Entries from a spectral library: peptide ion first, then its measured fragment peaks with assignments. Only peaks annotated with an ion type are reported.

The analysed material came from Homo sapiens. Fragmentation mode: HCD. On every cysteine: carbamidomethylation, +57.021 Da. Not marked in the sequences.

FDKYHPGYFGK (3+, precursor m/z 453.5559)
MZ=120.081, h=100, ann=Imm-F
MZ=129.102, h=50, ann=y1-H2O
MZ=334.673, h=46, ann=y6^2
MZ=668.338, h=30, ann=y6
MZ=110.071, h=23, ann=Imm-H
MZ=147.113, h=18, ann=y1
MZ=606.295, h=18, ann=y10^2
MZ=130.086, h=18, ann=y1-NH3
MZ=571.287, h=17, ann=y5
MZ=136.075, h=12, ann=Imm-Y
MZ=548.783, h=11, ann=y9^2
MZ=204.134, h=11, ann=y2
MZ=691.319, h=11, ann=b5
MZ=301.128, h=11, ann=internal YH
MZ=544.252, h=9, ann=internal DKYH
MZ=663.320, h=9, ann=a5
MZ=155.081, h=8, ann=internal PG
MZ=598.265, h=8, ann=b10-NH3^2
MZ=351.202, h=7, ann=y3
MZ=263.102, h=7, ann=b2
Match confidence: confident

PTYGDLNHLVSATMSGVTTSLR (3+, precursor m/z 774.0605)
MZ=820.453, h=100, ann=y8
MZ=1210.612, h=81, ann=y12
MZ=171.113, h=64, ann=a2
MZ=199.108, h=59, ann=b2
MZ=733.423, h=53, ann=y7
MZ=1052.544, h=52, ann=y10
MZ=1309.678, h=49, ann=y13
MZ=951.497, h=43, ann=y9
MZ=577.333, h=42, ann=y5
MZ=898.408, h=31, ann=b8
MZ=175.119, h=29, ann=y1
MZ=181.097, h=24, ann=b2-H2O
MZ=201.124, h=24, ann=internal VT
MZ=1123.577, h=22, ann=y11
MZ=761.346, h=20, ann=b7
MZ=173.129, h=19, ann=internal VT-CO
MZ=229.117, h=19, ann=internal DL
MZ=449.705, h=15, ann=b8^2
MZ=258.145, h=15, ann=internal VSA
MZ=676.394, h=14, ann=y6
MZ=1008.480, h=14, ann=b20-NH3^2
MZ=534.219, h=13, ann=b5
MZ=1422.750, h=13, ann=y14
MZ=476.283, h=13, ann=y4
MZ=251.150, h=13, ann=internal HL
MZ=375.233, h=12, ann=y3
Match confidence: confident